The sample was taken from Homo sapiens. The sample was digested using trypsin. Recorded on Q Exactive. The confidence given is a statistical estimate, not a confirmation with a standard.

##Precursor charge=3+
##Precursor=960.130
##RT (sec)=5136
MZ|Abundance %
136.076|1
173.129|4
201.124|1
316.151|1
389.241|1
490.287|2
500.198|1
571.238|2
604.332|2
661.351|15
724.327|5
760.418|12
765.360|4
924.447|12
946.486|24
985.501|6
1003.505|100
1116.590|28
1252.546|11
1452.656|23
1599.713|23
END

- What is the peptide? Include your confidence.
  SIDSDAVVHPTNTDFYIGGEVGNTLEK
ID confidence: firm, 99%

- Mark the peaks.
  136.08 immonium Y; 173.13 a2; 201.12 b2; 316.15 b3; 389.24 y3; 490.29 y4; 500.20 b5-H2O; 571.24 b6-H2O; 604.33 y5; 661.35 y6; 760.42 y7; 924.45 b9; 946.49 y9; 985.50 y10-H2O; 1003.51 y10; 1116.59 y11; 1452.66 b14

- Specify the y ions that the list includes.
  y3, y4, y5, y6, y7, y9, y10 and y11.